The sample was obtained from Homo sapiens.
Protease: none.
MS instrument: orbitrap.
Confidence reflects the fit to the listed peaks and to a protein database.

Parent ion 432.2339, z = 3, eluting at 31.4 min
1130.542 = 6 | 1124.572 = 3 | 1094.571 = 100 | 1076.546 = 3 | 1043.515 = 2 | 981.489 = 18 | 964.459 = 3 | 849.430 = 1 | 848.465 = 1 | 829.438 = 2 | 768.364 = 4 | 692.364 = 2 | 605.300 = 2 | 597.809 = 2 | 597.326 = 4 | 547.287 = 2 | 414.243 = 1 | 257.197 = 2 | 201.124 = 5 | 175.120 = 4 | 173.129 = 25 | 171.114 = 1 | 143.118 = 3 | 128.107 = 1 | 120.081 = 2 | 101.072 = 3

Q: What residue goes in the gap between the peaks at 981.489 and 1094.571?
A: Gap: 113.082 | Match: leucine or isoleucine (L/I) | Residue mass: 113.084

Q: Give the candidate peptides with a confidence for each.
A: TVIGRYGSTNAR
How sure: 0.99
Also possible: none in contention

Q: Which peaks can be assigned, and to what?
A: 1094.571 (y10); 173.129 (a2); 981.489 (y9); 201.124 (b2); 768.364 (y7); 175.120 (y1); 597.326 (y11 2+); 964.459 (y9-NH3); 143.118 (internal IG-CO); 605.300 (y6); 171.114 (internal IG)

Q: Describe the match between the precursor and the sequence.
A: The theoretical value, m/z 432.2336, yields a relative error of +0.7 ppm.

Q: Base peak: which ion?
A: For m/z 1094.571, the assignment is y10: the last 10 residues (IGRYGSTNAR), charge 1+.

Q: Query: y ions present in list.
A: y1, y6, y7, y9, y10 and y11.

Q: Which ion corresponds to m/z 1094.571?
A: That's y10 at m/z 1094.571, in other words the last 10 residues (IGRYGSTNAR), charge 1+.